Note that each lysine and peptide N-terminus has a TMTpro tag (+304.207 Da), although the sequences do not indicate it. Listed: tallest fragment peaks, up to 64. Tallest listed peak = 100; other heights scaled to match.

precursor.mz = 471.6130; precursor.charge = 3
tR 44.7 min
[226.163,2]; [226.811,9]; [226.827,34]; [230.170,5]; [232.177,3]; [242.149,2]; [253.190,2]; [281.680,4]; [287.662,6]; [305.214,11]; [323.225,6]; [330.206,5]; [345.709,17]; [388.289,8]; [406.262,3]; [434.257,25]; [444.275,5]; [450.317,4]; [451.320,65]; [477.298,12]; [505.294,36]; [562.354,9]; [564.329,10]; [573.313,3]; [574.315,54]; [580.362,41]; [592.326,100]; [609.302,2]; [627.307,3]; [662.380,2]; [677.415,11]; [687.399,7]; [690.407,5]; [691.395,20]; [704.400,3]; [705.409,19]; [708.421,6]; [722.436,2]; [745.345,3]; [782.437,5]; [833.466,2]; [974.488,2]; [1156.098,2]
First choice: EASLQEK - 98%
Modified residues: only the fixed ones | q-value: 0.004 | Protein match: Flagellar motor protein MotB (motB, Q6MIX5) | Organism: Bdellovibrio bacteriovorus | Order taken from the database: none
Ion assignments: y1^2 226.163 | internal LQ 242.149 | y2-H2O^2 281.680 | cleaved tag 305.214 | y3-H2O^2 345.709 | a1 406.262 | b1 434.257 | y1 451.320 | a2 477.298 | b2 505.294 | y2-H2O 562.354 | a3 564.329 | b3-H2O 574.315 | y2 580.362 | b3 592.326 | a4 677.415 | b4-H2O 687.399 | y3-H2O 690.407 | y3-NH3 691.395 | b4 705.409 | y3 708.421 | b5 833.466

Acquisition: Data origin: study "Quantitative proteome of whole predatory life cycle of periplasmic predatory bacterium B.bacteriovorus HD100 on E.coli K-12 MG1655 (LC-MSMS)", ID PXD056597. The biological material was derived from Bdellovibrio bacteriovorus HD100. Experimental condition: strain: HD100 and K-12 MG1655; material: cell pellet; genotype: wild type; medium: Ca/HEPES buffer. The peptides result from digestion with trypsin. Instrument = Orbitrap Fusion Lumos.